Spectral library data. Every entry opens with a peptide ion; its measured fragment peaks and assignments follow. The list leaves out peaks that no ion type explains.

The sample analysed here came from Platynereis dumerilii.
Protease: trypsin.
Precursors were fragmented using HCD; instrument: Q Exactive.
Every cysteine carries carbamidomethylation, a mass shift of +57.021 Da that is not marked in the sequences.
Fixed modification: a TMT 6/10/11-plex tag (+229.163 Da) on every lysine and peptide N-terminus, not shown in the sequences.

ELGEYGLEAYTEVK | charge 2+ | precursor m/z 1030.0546
[136.076, 13] (immonium Y)
[230.170, 100] (intact tag)
[300.155, 3] (int. LGE)
[331.218, 29] (a1)
[359.212, 68] (b1)
[376.275, 69] (y1)
[444.302, 11] (a2)
[472.297, 26] (b2)
[475.345, 36] (y2)
[529.319, 20] (b3)
[586.379, 3] (y3-H2O)
[604.390, 17] (y3)
[630.368, 17] (a4)
[658.361, 52] (b4)
[705.435, 21] (y4)
[821.427, 24] (b5)
[868.500, 21] (y5)
[878.446, 37] (b6)
[939.537, 26] (y6)
[963.535, 10] (a7)
[991.532, 21] (b7)
[1021.040, 3] (p-H2O++)
[1021.545, 8] (p-NH3++)
[1050.570, 3] (y7-H2O)
[1068.577, 17] (y7)
[1092.573, 3] (a8)
[1120.573, 40] (b8)
[1181.660, 7] (y8)
[1191.610, 27] (b9)
[1238.684, 20] (y9)
[1354.672, 9] (b10)
[1401.743, 13] (y10)
[1455.715, 3] (b11)
[1556.769, 2] (a12)
[1566.744, 3] (b12-H2O)
[1584.758, 13] (b12)
[1587.807, 8] (y12)
[1683.821, 4] (b13)
[1700.884, 3] (y13)
[1701.889, 3] (y13 M+1)
Confidence: 0.99